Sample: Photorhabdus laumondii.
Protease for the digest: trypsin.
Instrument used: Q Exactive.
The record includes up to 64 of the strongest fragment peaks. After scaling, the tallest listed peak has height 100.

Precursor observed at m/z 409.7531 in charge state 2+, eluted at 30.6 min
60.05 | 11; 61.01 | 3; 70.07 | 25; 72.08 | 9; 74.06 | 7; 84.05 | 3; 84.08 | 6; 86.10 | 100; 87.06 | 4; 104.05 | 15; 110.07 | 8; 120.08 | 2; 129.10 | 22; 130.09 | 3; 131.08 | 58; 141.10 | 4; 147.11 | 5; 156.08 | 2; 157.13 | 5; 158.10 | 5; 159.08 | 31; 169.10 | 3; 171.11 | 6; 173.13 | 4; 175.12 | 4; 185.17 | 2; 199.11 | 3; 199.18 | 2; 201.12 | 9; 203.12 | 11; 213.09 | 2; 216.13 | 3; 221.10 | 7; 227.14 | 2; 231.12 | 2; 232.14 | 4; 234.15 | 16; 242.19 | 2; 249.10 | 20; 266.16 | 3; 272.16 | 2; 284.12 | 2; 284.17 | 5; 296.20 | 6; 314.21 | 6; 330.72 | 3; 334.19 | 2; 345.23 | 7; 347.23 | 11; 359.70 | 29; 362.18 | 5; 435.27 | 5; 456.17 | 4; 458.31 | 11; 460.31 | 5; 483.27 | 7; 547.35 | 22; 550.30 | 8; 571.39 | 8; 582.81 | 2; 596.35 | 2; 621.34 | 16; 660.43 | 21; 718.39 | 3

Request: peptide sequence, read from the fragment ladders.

The precursor at m/z 409.7531 with charge 2+ has a neutral mass of 817.492 Da.

y series, read from the C-terminus, beginning at water plus a proton (19.018):
y1 147.11: +128.09 = K
y2 234.15: +87.04 = S
y3 347.23: +113.08 = L/I
y4 460.31: +113.08 = L/I
y5 547.35: +87.04 = S
y6 660.43: +113.08 = L/I
Remainder from the last y ion to MH+: 158.07 = maybe A + S, or G + T; order not shown

Start at 1.007 (a proton) and follow the b series from the N-terminus:
b2 159.08: +158.07 = maybe A + S, or G + T; order not shown
b3 272.16: +113.08 = L/I

Together the steps give [158.07]LSLLSK, with each open stretch written as its mass. Leu and Ile weigh the same, so both are written L.

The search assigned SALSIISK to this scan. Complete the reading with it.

158.07 Da is SA, whose residues add up to 158.069.
Peptide mass: 817.491 Da (calculated).

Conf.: 99%
Fragment ions: {"a1": 60.05, "imm K-17": 84.08, "imm L/I": 86.10, "y1-18": 129.10, "y1-17": 130.09, "a2": 131.08, "y1": 147.11, "b2": 159.08, "int LS-28": 173.13, "int LS": 201.12, "y2-18": 216.13, "y2": 234.15, "b3": 272.16, "int LSI-18": 296.20, "int LSI": 314.21, "y6(2+)": 330.72, "y3": 347.23, "y4": 460.31, "y5": 547.35, "y6": 660.43}
Likely co-fragmented peptide: TPADLFR, 2+, precursor 410.22. Ions: y1 175.12, b2 199.11, y3 435.27, y4 550.30, y5 621.34, y6 718.39